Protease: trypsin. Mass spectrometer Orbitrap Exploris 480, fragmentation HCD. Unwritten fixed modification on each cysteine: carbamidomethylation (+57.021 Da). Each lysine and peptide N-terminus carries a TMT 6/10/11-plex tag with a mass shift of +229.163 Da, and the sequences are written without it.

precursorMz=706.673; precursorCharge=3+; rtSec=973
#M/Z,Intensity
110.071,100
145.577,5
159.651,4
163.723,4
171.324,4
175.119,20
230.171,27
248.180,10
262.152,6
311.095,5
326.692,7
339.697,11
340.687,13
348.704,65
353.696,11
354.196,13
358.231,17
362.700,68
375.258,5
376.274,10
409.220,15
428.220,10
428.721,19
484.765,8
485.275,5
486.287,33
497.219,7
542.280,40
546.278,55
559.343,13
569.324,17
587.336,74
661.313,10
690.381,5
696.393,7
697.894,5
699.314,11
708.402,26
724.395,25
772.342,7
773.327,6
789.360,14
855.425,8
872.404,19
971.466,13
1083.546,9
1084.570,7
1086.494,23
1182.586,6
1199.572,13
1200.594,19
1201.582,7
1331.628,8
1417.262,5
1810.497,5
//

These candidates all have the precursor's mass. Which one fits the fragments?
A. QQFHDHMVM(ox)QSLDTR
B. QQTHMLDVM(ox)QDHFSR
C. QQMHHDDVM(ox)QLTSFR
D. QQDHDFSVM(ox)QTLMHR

The answer is QQTHMLDVM(ox)QDHFSR, option B.

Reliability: confident, 99%
Peak annotations:
mz,ion
110.07,imm(H)
175.12,y1
230.17,whole tag
262.15,y2
353.70,b4-18^2
358.23,b1
362.70,b4^2
409.22,y3
428.22,b5^2
484.77,b6^2
486.29,b2
497.22,int. HMLD
542.28,b7^2
546.28,y4
559.34,a3
569.32,b3-18
587.34,b3
661.31,y5
724.40,b4
772.34,y6-17
789.36,y6
855.43,b5
872.40,y7-64
971.47,y8-64
1083.55,b7
1086.49,y9-64